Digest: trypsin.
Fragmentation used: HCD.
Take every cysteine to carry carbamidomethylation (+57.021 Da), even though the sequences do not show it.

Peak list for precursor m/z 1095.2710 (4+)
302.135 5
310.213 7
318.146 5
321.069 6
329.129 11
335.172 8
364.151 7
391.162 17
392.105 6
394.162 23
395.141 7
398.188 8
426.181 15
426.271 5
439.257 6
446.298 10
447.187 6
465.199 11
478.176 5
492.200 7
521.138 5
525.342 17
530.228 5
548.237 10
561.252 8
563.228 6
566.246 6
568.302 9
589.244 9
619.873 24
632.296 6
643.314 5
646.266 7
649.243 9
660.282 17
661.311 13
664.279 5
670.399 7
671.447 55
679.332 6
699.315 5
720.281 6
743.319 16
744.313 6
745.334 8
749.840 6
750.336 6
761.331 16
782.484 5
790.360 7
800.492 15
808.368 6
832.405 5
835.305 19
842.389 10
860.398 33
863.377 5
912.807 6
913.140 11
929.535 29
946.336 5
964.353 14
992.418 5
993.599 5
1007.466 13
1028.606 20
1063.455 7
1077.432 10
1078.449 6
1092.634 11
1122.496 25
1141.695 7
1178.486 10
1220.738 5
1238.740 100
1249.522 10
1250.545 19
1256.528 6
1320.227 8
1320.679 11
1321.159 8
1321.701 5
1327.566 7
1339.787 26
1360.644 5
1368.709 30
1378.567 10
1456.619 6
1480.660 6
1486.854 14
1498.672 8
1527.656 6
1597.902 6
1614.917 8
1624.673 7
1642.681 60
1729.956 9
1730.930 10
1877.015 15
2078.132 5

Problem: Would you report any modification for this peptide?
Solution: No.

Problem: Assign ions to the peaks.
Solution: {"302.135": "int. EAT", "310.213": "int. PLV", "321.069": "int. CC", "329.129": "int. PAC", "364.151": "int. YEA", "391.162": "int. FDQ", "392.105": "int. CCA", "394.162": "b3", "395.141": "int. ACY", "426.181": "int. PPAC", "426.271": "int. PKSL", "439.257": "int. PLVE", "446.298": "y4", "447.187": "b4-H2O", "465.199": "b4", "525.342": "int. PKSLV", "548.237": "b5-H2O", "563.228": "int. PACYA", "566.246": "b5", "568.302": "int. PLVEE", "589.244": "int. PPACY", "619.873": "y11²⁺", "660.282": "int. PPACYA", "664.279": "int. PACYAT", "670.399": "y12²⁺", "671.447": "y6", "679.332": "b6", "782.484": "y7-H2O", "790.360": "b7-H2O", "800.492": "y7", "808.368": "b7", "912.807": "y24³⁺", "913.140": "y24³⁺+i", "929.535": "y8", "1028.606": "y9", "1141.695": "y10", "1220.738": "y11-H2O", "1238.740": "y11", "1256.528": "b10", "1327.566": "b11", "1339.787": "y12", "1368.709": "y24²⁺", "1456.619": "b12", "1486.854": "y13", "1527.656": "b13", "1597.902": "y14-NH3", "1614.917": "y14", "1624.673": "b14-H2O", "1642.681": "b14", "1729.956": "y15", "1877.015": "y16"}

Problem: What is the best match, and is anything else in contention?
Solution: TYEATLEKCCAEADPPACYATVFDQFTPLVEEPKSLVK [high]

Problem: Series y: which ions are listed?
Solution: y4, y6, y7, y8, y9, y10, y11, y12, y13, y14, y15, y16 and y24.

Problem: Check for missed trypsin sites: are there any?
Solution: 2, on the C-terminal side of K8 and K34.

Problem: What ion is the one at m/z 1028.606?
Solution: mz=1028.606; ion=y9; description=the last 9 residues (VEEPKSLVK), charge 1+

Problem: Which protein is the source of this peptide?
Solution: Albumin (ALB, A0A3Q2I2E9), residues 412 to 449.